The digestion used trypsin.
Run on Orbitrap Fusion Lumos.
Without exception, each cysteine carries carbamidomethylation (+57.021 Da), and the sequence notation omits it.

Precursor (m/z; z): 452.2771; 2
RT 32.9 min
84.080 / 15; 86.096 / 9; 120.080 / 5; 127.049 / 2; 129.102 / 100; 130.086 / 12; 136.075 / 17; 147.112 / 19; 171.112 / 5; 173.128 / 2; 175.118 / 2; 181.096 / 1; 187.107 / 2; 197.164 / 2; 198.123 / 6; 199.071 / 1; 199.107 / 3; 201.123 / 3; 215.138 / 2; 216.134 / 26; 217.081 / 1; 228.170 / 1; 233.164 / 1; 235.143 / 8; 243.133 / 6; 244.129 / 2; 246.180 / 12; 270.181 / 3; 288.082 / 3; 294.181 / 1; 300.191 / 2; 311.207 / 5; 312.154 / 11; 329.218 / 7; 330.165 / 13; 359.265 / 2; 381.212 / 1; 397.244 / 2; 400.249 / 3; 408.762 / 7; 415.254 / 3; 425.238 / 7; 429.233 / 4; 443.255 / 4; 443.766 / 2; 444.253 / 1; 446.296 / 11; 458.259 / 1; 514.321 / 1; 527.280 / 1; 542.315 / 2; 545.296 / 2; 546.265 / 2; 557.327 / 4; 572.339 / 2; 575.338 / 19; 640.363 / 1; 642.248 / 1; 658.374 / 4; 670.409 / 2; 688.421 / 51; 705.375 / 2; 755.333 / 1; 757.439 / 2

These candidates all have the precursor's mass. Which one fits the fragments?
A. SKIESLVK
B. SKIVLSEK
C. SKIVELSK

It's A: SKIESLVK.

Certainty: very high
Peaks accounted for: 129.102 y1-H2O, 688.421 y6, 216.134 b2, 575.338 y5, 147.112 y1, 84.080 imm(K-NH3), 330.165 internal IES, 246.180 y2, 130.086 y1-NH3, 446.296 y4, 312.154 internal IES-H2O, 86.096 imm(L/I), 408.762 y7^2, 329.218 b3, 198.123 b2-H2O, 243.133 internal IE, 311.207 b3-H2O, 429.233 internal ESLV, 658.374 b6, 557.327 y5-H2O, 201.123 internal SL, 199.107 b2-NH3, 400.249 y7-NH3^2, 359.265 y3, 443.766 parent-NH3^2, 545.296 b5, 670.409 y6-H2O, 757.439 b7, 173.128 internal SL-CO, 300.191 internal SLV, 215.138 y4-NH3^2, 527.280 b5-H2O, 228.170 y2-H2O, 458.259 b4, 640.363 b6-H2O, 199.071 internal ES-H2O, 217.081 internal ES